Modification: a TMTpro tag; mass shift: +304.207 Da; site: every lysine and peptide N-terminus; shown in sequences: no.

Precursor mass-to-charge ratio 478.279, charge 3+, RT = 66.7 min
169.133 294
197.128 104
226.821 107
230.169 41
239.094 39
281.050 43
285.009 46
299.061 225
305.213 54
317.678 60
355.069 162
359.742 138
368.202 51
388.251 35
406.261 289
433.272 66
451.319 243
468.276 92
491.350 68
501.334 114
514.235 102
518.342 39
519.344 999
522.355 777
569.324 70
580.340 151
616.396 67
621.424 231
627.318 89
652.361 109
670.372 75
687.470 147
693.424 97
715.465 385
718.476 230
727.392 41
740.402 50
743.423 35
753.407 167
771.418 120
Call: GAFLLISHDR
Assignment confidence: highly likely, 90%
Formula: C59[13C]7H106N16[15N]2O17
Intensity explained: 10%
Backbone bonds with an ion: 5 of 9
Protein: ABC transporter, ATP-binding protein (Bd3566, Q6MHH8)
Residues: 180-189
Neutral mass: 1431.815 Da
Order taken from the database: G1-A2, S7-R10
Annotation: {"b3": 580.34, "y4": 514.24, "b4": 693.42, "y5": 627.32, "b2": 433.27, "intact tag": 305.21, "y6": 740.40}

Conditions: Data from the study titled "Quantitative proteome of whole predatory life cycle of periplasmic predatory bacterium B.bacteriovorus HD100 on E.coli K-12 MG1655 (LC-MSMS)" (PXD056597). Species of origin: Bdellovibrio bacteriovorus HD100. Sample details: strain: HD100 and K-12 MG1655; material: cell pellet; genotype: wild type; medium: Ca/HEPES buffer. Proteolysis was carried out with trypsin. Mass spectrometer used: Orbitrap Fusion Lumos.